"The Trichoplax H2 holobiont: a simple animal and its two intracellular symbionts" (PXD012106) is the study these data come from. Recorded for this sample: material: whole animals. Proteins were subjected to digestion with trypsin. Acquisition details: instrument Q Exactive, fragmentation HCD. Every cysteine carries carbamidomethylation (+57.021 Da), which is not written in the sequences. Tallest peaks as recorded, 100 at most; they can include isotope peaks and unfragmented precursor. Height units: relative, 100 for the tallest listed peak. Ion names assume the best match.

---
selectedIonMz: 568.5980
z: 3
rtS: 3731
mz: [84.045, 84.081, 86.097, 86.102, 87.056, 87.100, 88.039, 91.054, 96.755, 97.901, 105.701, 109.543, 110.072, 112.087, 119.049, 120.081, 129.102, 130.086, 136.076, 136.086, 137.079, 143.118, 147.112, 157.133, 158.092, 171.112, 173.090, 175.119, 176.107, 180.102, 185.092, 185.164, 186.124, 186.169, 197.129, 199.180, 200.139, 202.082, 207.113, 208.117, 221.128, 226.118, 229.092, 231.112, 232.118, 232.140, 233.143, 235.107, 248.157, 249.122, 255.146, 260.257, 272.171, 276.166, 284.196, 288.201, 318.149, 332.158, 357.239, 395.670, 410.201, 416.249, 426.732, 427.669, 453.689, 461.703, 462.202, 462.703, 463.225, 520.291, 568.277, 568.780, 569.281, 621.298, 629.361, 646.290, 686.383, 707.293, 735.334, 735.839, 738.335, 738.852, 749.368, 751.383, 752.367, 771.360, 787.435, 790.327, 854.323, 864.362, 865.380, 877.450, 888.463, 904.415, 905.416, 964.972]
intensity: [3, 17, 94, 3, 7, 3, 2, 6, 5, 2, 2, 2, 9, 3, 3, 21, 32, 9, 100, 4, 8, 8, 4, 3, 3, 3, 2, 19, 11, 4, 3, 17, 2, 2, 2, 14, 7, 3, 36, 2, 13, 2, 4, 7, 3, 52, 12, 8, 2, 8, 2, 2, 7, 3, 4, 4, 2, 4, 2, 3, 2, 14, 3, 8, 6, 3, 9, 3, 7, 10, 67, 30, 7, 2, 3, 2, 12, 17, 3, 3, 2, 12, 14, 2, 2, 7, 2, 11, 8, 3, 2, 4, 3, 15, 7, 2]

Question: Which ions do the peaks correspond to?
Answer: 175.119 is y1 +R | 288.201 is y2 +I | 520.291 is y4 +TM | 749.368 is y6 +ND | 877.450 is y7 +K | 621.298 is y10^2 +SNY | 735.334 is y12^2 +NN | 235.107 is b2 +YA | 158.092 is y1-17 | 207.113 is a2 | 84.081 is K-17 immonium | 86.097 is L/I immonium | 87.056 is N immonium | 88.039 is D immonium | 112.087 is R-17 immonium | 136.076 is Y immonium | 87.100 is L/I immonium M+1 | 137.079 is Y immonium M+1 | 208.117 is a2 M+1 | 735.839 is y12^2 M+1

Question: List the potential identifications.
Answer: YANNSNYKNDTMIR
Confidence: confident

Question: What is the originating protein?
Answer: Uncharacterized protein (TRIADDRAFT_33631, B3SCW4, Trichoplax adhaerens), residues 33 to 46.

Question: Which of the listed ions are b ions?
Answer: b2.

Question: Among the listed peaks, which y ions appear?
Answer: y1, y2, y4, y6, y7, y10 and y12.

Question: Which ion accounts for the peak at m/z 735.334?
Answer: The signal at m/z 735.334 is annotated y12^2: the last 12 residues (NNSNYKNDTMIR), charge 2+.